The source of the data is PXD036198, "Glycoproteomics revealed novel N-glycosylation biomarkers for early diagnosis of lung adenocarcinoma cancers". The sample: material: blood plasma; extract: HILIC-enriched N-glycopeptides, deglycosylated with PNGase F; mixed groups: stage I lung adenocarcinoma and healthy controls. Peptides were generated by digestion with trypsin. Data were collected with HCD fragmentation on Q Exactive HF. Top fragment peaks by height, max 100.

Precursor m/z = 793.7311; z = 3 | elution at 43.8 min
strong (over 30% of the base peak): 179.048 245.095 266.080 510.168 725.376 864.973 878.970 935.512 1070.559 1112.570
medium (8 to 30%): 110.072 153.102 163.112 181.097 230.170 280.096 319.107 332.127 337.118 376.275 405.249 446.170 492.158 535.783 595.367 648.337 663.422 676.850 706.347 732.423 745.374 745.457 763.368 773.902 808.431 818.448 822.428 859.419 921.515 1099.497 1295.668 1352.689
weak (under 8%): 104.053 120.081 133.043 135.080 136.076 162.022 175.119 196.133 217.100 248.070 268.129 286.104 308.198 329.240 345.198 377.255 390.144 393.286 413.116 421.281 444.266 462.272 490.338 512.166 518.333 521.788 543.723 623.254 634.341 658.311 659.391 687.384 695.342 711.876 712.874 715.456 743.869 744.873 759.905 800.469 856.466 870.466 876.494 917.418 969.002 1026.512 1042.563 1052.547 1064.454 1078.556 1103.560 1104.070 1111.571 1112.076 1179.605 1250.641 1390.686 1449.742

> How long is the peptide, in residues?
The peptide has 20 residues.

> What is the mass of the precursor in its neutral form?
The value is 2378.171 Da, the product of (m/z − 1.00728) and 3.

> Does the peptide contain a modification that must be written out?
Yes, as follows: a TMT 6/10/11-plex tag on the N-terminus, oxidation on M18 and carbamidomethylation on C20.

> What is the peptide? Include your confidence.
[+229.1629]-DHSHGPPLPQGPPPLLPM[+15.9949]SC[+57.0215]
ID confidence: confident

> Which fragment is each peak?
510.168 [y4], 878.970 [b15^2+], 245.095 [PM[+15.9949] internal], 179.048 [y1], 266.080 [y2], 725.376 [b12^2+], 1070.559 [b8], 935.512 [b16^2+], 676.850 [b11^2+], 446.170 [y4-CH4SO], 773.902 [b13^2+], 332.127 [PM[+15.9949]S internal], 1352.689 [b11], 230.170 [intact tag], 535.783 [b8^2+], 1295.668 [b10], 763.368 [b5], 110.072 [immonium H], 706.347 [b4], 822.428 [b14^2+], 405.249 [PPLP internal], 648.337 [b10^2+], 492.158 [y4-H2O], 413.116 [y3], 518.333 [PPPLL internal], 1042.563 [a8], 133.043 [immonium C(cam)], 421.281 [PPLL internal], 104.053 [immonium M], 248.070 [y2-H2O], 1449.742 [b12], 217.100 [PM[+15.9949]-CO internal], 1052.547 [b8-H2O], 345.198 [b1], 308.198 [PPL internal], 623.254 [y5]